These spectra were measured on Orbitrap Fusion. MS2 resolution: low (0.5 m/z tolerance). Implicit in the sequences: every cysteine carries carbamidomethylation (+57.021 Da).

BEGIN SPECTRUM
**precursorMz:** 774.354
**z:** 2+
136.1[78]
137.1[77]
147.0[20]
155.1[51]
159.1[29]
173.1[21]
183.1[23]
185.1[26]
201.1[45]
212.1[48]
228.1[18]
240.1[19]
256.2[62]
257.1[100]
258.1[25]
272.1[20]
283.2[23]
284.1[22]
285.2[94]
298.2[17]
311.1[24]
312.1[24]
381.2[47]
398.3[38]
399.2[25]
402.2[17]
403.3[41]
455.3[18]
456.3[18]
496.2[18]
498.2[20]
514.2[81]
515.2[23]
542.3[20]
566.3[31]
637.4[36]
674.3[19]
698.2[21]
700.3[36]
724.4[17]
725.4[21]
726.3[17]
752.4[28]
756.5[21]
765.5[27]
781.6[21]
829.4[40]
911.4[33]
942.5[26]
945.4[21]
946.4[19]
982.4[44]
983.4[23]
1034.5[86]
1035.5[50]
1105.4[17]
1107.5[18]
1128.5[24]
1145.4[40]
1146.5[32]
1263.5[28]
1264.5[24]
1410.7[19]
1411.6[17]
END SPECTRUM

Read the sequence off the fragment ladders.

The 2+ precursor ion, m/z 774.354, has neutral mass 1546.693 Da.

y series, read from the C-terminus, beginning at water plus a proton (19.018):
y? 155.1: +136.1 = an unresolved gap
y? 256.2: +101.1 = T
y? 403.3: +147.1 = F
y? 566.3: +163.0 = Y
y? 637.4: +71.1 = A
y? 752.4: +115.0 = D
y? 1034.5: +282.1 = an unresolved gap
y? 1263.5: +229.0 = possibly D + N, or K/Q + T
y? 1410.7: +147.2 = F
Gap from the last y ion to MH+: 137.0 = H

b series, read from the N-terminus, starting from a proton (1.007):
b2 285.2: +284.2 = possibly F + H, or H + M(+15.99), or K/Q + R
b3 399.2: +114.0 = N
b4 514.2: +115.0 = D
b6 725.4: +211.2 = possibly N + P
b? 911.4: +186.0 = possibly W, or A + D, or E + G, or S + V
b? 982.4: +71.0 = A
b? 1145.4: +163.0 = Y
Remaining mass between the last b ion and MH+ - H2O: 384.3 = an unresolved gap

Across the two ladders, b 725.4 to the complement of y 752.4: 70.9 = A

Together the steps give HFND<gap 211.2>ADAYFT<gap 136.1>, with each open stretch written as its mass.

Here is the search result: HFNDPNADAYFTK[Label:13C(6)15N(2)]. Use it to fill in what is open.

211.2: PN, 211.096 by calculation
136.1: K[Label:13C(6)15N(2)], 136.109 by calculation
Its calculated mass is 1546.693 Da, and the precursor gives 1546.693.

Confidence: secure, 99%
Ion assignments:
Y immonium	136.1
y1	155.1
y2	256.2
a2	257.1
b2	285.2
b3-H2O	381.2
b3	399.2
y3	403.3
b4-H2O	496.2
b4	514.2
b4 iso1	515.2
y4	566.3
y5	637.4
b6	725.4
y6	752.4
prec-H2O(2+)	765.5
b8	911.4
b9	982.4
b9 iso1	983.4
y9	1034.5
y9 iso1	1035.5
b10-NH3	1128.5
b10	1145.4
b10 iso1	1146.5
y11	1263.5
y11 iso1	1264.5
y12	1410.7
y12 iso1	1411.6